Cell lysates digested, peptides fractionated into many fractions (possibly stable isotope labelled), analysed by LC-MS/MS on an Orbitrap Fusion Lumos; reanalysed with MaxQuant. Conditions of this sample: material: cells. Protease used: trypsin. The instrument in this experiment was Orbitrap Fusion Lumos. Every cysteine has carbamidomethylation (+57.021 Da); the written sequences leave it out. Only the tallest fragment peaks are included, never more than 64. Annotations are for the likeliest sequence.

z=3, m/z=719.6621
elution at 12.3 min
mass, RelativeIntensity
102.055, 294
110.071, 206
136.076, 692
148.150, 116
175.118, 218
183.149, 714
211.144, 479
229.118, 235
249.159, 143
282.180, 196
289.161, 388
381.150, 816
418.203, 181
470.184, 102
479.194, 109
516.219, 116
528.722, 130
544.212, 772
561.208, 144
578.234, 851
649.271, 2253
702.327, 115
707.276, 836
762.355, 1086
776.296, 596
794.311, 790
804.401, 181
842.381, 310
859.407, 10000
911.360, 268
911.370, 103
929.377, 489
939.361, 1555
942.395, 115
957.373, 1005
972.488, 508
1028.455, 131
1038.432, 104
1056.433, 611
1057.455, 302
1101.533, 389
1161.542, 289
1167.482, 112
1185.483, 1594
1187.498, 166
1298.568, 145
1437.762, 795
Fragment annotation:
ion	m/z
y1	175.118
y3	289.161
y4	418.203
y5	578.234
y6	649.271
y7	762.355
y8	859.407
y9	972.488
y10	1101.533
b3	381.150
b4	544.212
b5	707.276
b6	794.311
b7	957.373
b7(2+)	479.194
b8	1056.433
b8(2+)	528.722
b9	1185.483
b10	1298.568
y5-17	561.208
y8-17	842.381
b6-18	776.296
b7-18	939.361
b7-18(2+)	470.184
b8-18	1038.432
b9-18	1167.482
a4	516.219
a7	929.377
int LP-28	183.149
int LP	211.144
int VE	229.118
int PLA	282.180
immonium E	102.055
immonium H	110.071
immonium Y	136.076
Candidate sequences:
* DQHYYSYVELPLACEGGR: 0.99
PTMs: only the fixed ones; Theoretical neutral mass: 2155.9633 Da; Precursor mass error: +0.5 ppm; Intensity explained: 91%; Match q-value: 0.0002